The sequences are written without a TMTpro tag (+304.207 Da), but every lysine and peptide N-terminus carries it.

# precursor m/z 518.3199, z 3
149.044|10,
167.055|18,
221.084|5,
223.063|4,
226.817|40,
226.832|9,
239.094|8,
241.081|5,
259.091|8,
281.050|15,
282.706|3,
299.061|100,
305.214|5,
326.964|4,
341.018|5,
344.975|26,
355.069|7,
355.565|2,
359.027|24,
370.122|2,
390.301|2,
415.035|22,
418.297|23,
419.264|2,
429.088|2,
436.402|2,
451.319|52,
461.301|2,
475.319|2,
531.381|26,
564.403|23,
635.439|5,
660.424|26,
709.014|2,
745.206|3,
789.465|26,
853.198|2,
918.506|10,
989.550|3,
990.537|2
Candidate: LIEEEALK (99%)
Elemental formula: C58[13C]14H123N11[15N]4O21 | Intensity explained: 38% | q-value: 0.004 | Residues whose order the peaks leave open: none
Matched peaks: {"y2 2+": 282.706, "tag ion": 305.214, "a1": 390.301, "b1": 418.297, "y1": 451.319, "b2": 531.381, "y2": 564.403, "y3": 635.439, "b3": 660.424, "b4": 789.465, "b5": 918.506, "b6": 989.550}

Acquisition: Proteins were cut into peptides with trypsin. The measurements were made on Orbitrap Fusion Lumos.